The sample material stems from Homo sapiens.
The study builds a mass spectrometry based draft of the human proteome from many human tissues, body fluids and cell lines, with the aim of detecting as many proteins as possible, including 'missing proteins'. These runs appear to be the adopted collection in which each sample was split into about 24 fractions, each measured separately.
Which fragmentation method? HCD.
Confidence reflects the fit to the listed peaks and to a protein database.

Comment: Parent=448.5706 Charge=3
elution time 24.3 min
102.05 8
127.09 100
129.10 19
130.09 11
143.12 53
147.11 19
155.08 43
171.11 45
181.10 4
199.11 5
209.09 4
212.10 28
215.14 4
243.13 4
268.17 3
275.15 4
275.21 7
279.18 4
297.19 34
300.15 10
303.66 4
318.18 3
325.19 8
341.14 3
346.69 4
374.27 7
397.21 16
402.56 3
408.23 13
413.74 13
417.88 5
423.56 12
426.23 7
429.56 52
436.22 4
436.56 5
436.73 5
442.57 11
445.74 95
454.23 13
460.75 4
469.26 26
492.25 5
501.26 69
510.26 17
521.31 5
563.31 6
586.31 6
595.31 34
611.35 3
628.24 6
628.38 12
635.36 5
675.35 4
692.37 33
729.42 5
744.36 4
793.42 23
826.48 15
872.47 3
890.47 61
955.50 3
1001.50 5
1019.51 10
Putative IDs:
1. GPGIEPTGNM(+15.99)VKK - 0.99
Formula: C57H98N16O19S | Theoretical neutral mass: 1342.6915 Da | Precursor error: -1.1 ppm | Cleavages seen: 12 of 12 | Protein match: Filamin-A (FLNA, P21333) | Location: 288-300 | Neutral mass: 1342.690 Da | Order taken from the database: none
Peak assignments:
- 127.09: a(2)
- 445.74: y(8) 2+
- 501.26: y(9)-H2O 2+
- 890.47: y(8)
- 143.12: internal GI-CO
- 429.56: y(12) 3+
- 171.11: internal GI
- 155.08: b(2)
- 297.19: a(4)
- 595.31: y(11) 2+
- 692.37: y(6)
- 212.10: b(3)
- 793.42: y(7)
- 129.10: y(1)-H2O
- 147.11: y(1)
- 510.26: y(9) 2+
- 397.21: y(11) 3+
- 826.48: y(8)-CH4SO
- 454.23: b(5)
- 413.74: y(8)-CH4SO 2+
- 628.38: y(6)-CH4SO
- 442.57: precursor-H2O 3+
- 130.09: y(1)-NH3
- 1019.51: y(9)
- 300.15: internal GIE
- 325.19: b(4)
- 102.05: immonium E
- 374.27: y(3)
- 275.21: y(2)
- 426.23: a(5)
- 586.31: y(11)-H2O 2+
- 563.31: y(11)-CH4SO 2+
- 635.36: y(5)
- 521.31: y(4)
- 729.42: y(7)-CH4SO
- 1001.50: y(9)-H2O
- 436.73: y(8)-H2O 2+
- 199.11: internal PT
- 436.22: b(5)-H2O
- 675.35: y(6)-NH3
- 215.14: internal IE-CO
- 243.13: internal IE
- 181.10: internal PT-H2O
- 346.69: y(6) 2+
- 872.47: y(8)-H2O
- 268.17: internal PGI
- 318.18: y(5) 2+